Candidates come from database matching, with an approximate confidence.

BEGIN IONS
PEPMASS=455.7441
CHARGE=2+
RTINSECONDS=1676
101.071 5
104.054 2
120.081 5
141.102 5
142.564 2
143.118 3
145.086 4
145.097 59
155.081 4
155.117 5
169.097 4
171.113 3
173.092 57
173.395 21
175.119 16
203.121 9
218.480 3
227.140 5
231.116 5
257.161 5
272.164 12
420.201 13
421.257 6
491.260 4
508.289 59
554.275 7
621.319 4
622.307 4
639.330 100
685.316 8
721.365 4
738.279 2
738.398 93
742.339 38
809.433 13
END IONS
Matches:
* TAVMSFVR [99%]
PTMs: none | Chemical formula: C40H67N11O11S | Monoisotopic mass: 909.4742 Da | Error: -0.6 ppm | Explained intensity: 79% | Source protein: tRNA N6-adenosine threonylcarbamoyltransferase (tsaD, A0A0D8FXS1) | Species: Ferrimicrobium acidiphilum | Residues whose order the peaks leave open: F6-V7
Peak labels: y1+ 175.119; y3+ 421.257; y4+ 508.289; y5+ 639.330; y6+ 738.398; y7+ 809.433; b2+ 173.092; b3+ 272.164; y2-NH3+ 257.161; y4-NH3+ 491.260; y5-H2O+ 621.319; y5-NH3+ 622.307; y6-NH3+ 721.365; b2-H2O+ 155.081; a2+ 145.097; int(AV-CO) 143.118; int(AV) 171.113; int(VM-CO) 203.121; int(VM) 231.116; immonium M 104.054; immonium F 120.081

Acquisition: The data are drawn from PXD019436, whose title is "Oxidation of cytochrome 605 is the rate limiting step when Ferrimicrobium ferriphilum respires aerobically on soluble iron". Species sampled: Ferrimicrobium acidiphilum DSM 19497. Recorded for this sample: run type: fraction series; strain: DSM 19497; material: cells; fraction: basic reverse phase fraction 10. The peptides come from proteins digested with trypsin. MS2 spectra: HCD, acquired on Orbitrap Fusion.